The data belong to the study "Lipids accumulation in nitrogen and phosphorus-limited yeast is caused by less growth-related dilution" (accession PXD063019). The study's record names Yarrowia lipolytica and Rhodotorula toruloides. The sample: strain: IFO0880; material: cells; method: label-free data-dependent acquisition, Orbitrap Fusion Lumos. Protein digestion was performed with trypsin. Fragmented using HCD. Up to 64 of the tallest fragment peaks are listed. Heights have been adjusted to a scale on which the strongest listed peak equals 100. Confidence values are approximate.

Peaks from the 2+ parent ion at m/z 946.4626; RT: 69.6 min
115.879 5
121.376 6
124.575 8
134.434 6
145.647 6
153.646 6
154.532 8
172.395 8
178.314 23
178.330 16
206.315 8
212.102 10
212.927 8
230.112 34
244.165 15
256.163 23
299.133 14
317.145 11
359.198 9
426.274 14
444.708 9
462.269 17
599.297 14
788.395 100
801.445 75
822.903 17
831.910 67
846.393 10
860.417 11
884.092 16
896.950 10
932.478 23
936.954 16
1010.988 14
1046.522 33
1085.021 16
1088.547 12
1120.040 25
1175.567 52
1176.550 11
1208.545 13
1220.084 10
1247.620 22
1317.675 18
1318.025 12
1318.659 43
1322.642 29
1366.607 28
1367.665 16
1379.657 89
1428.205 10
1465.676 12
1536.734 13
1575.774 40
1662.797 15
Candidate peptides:
1) TQSPVGFENMPEISVTR - 0.99
PTMs: none
Molecular formula: C81H130N22O28S
Matched intensity: 55%
Bonds covered: 9 of 16
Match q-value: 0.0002
Residues whose order the peaks leave open: T1-Q2, P4-V5, P11-I13, S14-R17
Fragment ions: 212.10: b2-H2O+, 230.11: b2+, 299.13: b3-H2O+, 317.15: b3+, 462.27: y4+, 788.40: y14++, 801.45: y7+, 822.90: y15-H2O++, 831.91: y15++, 846.39: b8+, 932.48: y8+, 1046.52: y9+, 1175.57: y10+, 1322.64: y11+, 1379.66: y12+, 1575.77: y14+, 1662.80: y15+